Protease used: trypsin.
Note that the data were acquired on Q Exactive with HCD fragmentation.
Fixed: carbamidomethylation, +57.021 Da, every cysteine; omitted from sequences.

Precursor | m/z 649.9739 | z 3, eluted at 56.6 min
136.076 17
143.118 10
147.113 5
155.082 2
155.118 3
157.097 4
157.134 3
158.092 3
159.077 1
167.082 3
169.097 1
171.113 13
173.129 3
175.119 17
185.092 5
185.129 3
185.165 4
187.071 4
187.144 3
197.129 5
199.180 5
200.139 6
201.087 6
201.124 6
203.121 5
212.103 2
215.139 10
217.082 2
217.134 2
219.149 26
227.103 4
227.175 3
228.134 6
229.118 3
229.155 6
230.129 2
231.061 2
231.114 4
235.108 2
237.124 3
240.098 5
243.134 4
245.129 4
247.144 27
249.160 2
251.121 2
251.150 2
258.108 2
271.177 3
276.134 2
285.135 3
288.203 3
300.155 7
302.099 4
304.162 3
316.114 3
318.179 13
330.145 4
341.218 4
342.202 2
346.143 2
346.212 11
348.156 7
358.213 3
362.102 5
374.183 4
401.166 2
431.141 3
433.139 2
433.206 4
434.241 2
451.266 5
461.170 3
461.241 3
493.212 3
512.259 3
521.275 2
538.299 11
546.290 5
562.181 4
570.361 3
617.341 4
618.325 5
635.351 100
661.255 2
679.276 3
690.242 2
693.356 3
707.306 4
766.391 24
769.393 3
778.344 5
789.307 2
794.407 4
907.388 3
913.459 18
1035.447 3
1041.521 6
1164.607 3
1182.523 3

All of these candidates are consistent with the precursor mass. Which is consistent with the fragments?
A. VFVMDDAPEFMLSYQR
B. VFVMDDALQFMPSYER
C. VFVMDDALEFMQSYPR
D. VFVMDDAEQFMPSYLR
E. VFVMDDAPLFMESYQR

Choose D, VFVMDDAEQFMPSYLR. Matched b and y ions stand at 5 for A, 6 for B, 5 for C, 16 for D and 5 for E.

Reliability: 0.99
Peak identities: 175.119 = y1 | 288.203 = y2 | 451.266 = y3 | 538.299 = y4 | 635.351 = y5 | 318.179 = y5^2+ | 766.391 = y6 | 913.459 = y7 | 1041.521 = y8 | 247.144 = b2 | 346.212 = b3 | 707.306 = b6 | 778.344 = b7 | 907.388 = b8 | 1035.447 = b9 | 1182.523 = b10 | 158.092 = y1-NH3 | 271.177 = y2-NH3 | 434.241 = y3-NH3 | 521.275 = y4-NH3 | 617.341 = y5-H2O | 618.325 = y5-NH3 | 512.259 = y8-H2O^2+ | 219.149 = a2 | 157.097 = internal PS-CO | 159.077 = internal DA-CO | 167.082 = internal PS-H2O | 185.092 = internal PS | 187.071 = internal DA | 201.087 = internal AE | 203.121 = internal VM-CO | 231.061 = internal DD | 231.114 = internal VM | 240.098 = internal EQ-H2O | 258.108 = internal EQ | 276.134 = internal QF | 302.099 = internal DDA | 316.114 = internal DAE | 330.145 = internal PSY-H2O | 346.143 = internal VMD | 348.156 = internal PSY | 362.102 = internal MDD | 431.141 = internal DDAE | 433.139 = internal MDDA | 461.170 = internal VMDD | 461.241 = internal PSYL | 493.212 = internal FVMD | 136.076 = Y immonium